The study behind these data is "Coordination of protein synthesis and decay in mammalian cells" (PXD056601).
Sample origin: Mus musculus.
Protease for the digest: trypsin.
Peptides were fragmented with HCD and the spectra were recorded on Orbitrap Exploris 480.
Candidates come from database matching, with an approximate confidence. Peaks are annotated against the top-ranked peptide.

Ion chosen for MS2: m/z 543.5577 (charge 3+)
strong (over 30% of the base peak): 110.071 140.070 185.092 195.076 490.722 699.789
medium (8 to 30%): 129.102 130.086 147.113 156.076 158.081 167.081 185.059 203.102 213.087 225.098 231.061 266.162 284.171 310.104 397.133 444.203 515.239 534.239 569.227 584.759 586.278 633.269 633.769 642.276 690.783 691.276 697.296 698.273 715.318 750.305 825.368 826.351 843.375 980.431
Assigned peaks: 147.113 (y1), 284.171 (y2), 444.203 (y3), 515.239 (y4), 586.278 (y5), 715.318 (y6), 843.375 (y7), 980.431 (y8), 490.722 (y8++), 534.239 (y9++), 584.759 (y10++), 642.276 (y11++), 699.789 (y12++), 750.305 (y13++), 129.102 (y1-H2O), 130.086 (y1-NH3), 266.162 (y2-H2O), 825.368 (y7-H2O), 826.351 (y7-NH3), 633.269 (y11-H2O++), 633.769 (y11-NH3++), 690.783 (y12-H2O++), 691.276 (y12-NH3++), 213.087 (b2-H2O), 203.102 (a2), 225.098 (int(SH)), 231.061 (int(DD)), 110.071 (H immonium)
Possible peptides:
- ETDDTSHQEAAC(+57.02)HK - 0.99
Mods: carbamidomethylation on C12
Molecular formula: C63H97N21O28S
Calculated monoisotopic mass: 1627.6533 Da
Precursor mass error: -1.2 ppm
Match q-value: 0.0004
Taxon: Bos taurus
Peptide ends: one end was not made by the enzyme